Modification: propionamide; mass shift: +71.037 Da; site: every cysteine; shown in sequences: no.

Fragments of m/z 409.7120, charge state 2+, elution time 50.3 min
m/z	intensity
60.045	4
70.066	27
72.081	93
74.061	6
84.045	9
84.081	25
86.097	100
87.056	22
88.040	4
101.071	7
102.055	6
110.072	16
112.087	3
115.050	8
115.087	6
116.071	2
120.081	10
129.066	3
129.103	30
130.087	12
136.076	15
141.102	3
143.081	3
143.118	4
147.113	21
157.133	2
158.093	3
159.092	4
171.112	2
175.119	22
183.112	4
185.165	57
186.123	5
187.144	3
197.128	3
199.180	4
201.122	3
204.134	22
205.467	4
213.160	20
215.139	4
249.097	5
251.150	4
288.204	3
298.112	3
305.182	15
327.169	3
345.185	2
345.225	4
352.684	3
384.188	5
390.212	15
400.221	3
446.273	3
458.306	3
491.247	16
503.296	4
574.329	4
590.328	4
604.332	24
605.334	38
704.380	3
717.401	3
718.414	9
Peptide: GGNSIWGK (99%)
Modified residues: none
Monoisotopic mass: 817.4083 Da
Cleavages seen: 6 of 7
Protein: Peptidyl-prolyl cis-trans isomerase-like 3 (PPIL3, Q9H2H8)
Location: 62-69
Taxon: Homo sapiens
Residues the ladder does not order: none
Fragment assignments:
  60.045 Imm-S
  84.081 Imm-K-NH3
  86.097 Imm-L/I
  87.056 a2
  115.050 b2
  129.103 y1-H2O
  130.087 y1-NH3
  147.113 y1
  159.092 Imm-W
  186.123 y2-H2O
  204.134 y2
  298.112 b4-H2O
  352.684 y6^2+
  390.212 y3
  503.296 y4
  590.328 y5
  704.380 y6

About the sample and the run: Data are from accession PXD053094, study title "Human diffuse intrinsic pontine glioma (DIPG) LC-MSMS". Organism of origin: Homo sapiens. The enzyme used for digestion was trypsin. How were the spectra acquired? On Q Exactive HF, using HCD.